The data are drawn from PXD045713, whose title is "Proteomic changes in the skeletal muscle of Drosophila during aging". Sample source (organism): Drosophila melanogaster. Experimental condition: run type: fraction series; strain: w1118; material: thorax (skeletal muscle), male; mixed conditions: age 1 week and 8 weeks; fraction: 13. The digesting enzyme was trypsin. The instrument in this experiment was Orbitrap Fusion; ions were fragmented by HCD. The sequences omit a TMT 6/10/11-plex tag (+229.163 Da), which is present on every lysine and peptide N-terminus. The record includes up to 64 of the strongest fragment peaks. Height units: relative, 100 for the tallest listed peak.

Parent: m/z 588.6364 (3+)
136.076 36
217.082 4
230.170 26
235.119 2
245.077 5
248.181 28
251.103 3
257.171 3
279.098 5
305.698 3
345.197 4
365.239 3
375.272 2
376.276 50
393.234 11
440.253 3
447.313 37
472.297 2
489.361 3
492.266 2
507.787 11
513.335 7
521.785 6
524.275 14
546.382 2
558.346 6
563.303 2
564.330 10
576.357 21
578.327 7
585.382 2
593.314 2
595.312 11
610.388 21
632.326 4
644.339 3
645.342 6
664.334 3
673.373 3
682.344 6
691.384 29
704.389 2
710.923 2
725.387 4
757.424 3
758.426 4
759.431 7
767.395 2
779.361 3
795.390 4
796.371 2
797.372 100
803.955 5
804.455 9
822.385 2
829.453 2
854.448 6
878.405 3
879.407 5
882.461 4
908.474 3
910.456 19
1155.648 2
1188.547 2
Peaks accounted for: 136.076 imm Y | 217.082 internal DE-CO | 230.170 intact tag | 245.077 internal DE | 251.103 internal YD-CO | 279.098 internal YD | 365.239 a1 | 376.276 y1 | 393.234 b1 | 447.313 y2 | 524.275 b2 | 558.346 y3-H2O | 576.357 y3 | 595.312 b3 | 664.334 b4-H2O | 673.373 y4-H2O | 682.344 b4 | 691.384 y4 | 779.361 b5-H2O | 797.372 b5 | 854.448 y5 | 882.461 a6 | 910.456 b6 | 1188.547 b8
Suggested sequence: YMASDLYDEAK
Certainty: 99%
Modifications: only the fixed ones
Molecular formula: C73[13C]8H124N14[15N]2O25S
Calculated mass: 1762.8853 Da
Precursor mass error: +1.2 ppm
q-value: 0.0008
Organism: Drosophila melanogaster